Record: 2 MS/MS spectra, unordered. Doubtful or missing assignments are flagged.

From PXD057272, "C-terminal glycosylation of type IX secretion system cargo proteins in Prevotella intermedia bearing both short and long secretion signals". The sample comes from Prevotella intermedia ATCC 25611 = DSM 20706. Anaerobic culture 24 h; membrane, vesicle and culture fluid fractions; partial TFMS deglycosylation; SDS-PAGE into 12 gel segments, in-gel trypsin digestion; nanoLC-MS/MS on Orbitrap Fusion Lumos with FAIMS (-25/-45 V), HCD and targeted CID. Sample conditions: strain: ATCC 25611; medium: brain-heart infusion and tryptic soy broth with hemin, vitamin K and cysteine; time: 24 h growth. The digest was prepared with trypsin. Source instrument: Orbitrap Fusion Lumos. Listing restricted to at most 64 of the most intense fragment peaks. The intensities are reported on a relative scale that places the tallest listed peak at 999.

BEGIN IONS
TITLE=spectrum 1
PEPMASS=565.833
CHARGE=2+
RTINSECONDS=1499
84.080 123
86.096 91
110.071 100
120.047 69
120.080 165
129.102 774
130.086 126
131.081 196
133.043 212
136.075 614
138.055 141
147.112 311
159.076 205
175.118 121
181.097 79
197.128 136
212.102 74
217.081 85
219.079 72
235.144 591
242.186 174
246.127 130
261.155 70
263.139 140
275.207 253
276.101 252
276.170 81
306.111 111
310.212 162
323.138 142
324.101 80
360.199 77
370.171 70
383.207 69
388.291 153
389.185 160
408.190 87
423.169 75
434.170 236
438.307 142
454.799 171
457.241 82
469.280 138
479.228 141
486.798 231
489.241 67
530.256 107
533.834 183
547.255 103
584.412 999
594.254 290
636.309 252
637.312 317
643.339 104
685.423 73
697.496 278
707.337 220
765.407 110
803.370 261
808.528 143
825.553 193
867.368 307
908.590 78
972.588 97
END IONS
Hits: {"SAM(+15.99)QIPVLKK": 0.99}
Share of listed intensity explained: 47%; Bond coverage: 7 of 9; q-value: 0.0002; Observed mass: 1129.651 Da; Peptide ends: one end was not made by the enzyme
Ions assigned: immonium K-NH3 = 84.080; immonium L/I = 86.096; y1-H2O = 129.102; y1-NH3 = 130.086; a2 = 131.081; y1 = 147.112; b2 = 159.076; y2 = 275.207; b3 = 306.111; int. IPV = 310.212; b4-CH4SO = 370.171; y3 = 388.291; int. M(+15.99)QI = 389.185; b4 = 434.170; int. PVLK = 438.307; y8-CH4SO++ = 454.799; y8++ = 486.798; precursor-CH4SO++ = 533.834; b5 = 547.255; y5 = 584.412; y6 = 697.496; y7-NH3 = 808.528; y7 = 825.553; y8-CH4SO = 908.590; y8 = 972.588

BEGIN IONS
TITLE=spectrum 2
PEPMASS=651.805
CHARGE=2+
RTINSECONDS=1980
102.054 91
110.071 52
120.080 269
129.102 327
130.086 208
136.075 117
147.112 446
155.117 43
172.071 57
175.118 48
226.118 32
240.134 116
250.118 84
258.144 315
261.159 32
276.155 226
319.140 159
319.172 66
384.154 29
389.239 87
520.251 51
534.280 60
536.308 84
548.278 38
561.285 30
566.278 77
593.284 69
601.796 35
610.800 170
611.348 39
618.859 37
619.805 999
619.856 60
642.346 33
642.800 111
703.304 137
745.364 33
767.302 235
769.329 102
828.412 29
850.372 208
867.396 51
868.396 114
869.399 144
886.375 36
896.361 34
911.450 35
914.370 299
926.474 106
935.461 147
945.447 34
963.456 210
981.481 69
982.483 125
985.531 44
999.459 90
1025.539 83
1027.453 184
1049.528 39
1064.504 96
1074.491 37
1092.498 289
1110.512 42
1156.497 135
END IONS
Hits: {"(+42.01)-ERM(+15.99)YEFLEK": 0.75}
Observed mass: 1301.595 Da
Ions assigned: immonium E = 102.054; immonium F = 120.080; y1-H2O = 129.102; y1-NH3 = 130.086; immonium Y = 136.075; y1 = 147.112; y2-H2O = 258.144; y2 = 276.155; b5++ = 384.154; y3 = 389.239; y8-CH4SO++ = 534.280; y4 = 536.308; y8++ = 566.278; precursor-CH4SO++ = 619.805; precursor-H2O++ = 642.800; b5-CH4SO = 703.304; b5 = 767.302; y6 = 828.412; b6-CH4SO = 850.372; a6 = 886.375; b6-H2O = 896.361; y7-CH4SO = 911.450; b6 = 914.370; b7-CH4SO = 963.456; a7 = 999.459; b7 = 1027.453; b8-CH4SO = 1092.498; b8 = 1156.497